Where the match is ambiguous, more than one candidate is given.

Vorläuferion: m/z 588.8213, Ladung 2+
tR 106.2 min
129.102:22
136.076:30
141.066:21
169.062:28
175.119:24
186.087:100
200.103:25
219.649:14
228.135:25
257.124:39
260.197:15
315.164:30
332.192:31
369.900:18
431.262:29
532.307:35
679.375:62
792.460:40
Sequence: ANAQIFTVQGK
Confidence in the match: very strong
Other candidates: -
Molecular formula: C52H85N15O16 | Share of listed intensity explained: 79% | Bonds covered: 7 of 10 | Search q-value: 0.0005 | Neutral mass: 1175.628 Da | Specificity: one end was not made by the enzyme | Order not fixed by the main ion series: A1-N2, Q9-K11
Peak labels: 186.087: b2; 679.375: y6; 792.460: y7; 257.124: b3; 532.307: y5; 332.192: y3; 315.164: y3-NH3; 431.262: y4; 169.062: b2-NH3; 228.135: int(VQ); 200.103: int(AQ); 129.102: y1-H2O

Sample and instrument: Taxon: Cupriavidus metallidurans CH34. The sample: medium: Tris-buffered mineral salt medium with sodium gluconate. Proteolysis was carried out with trypsin. Acquisition: HCD on Orbitrap Exploris 480.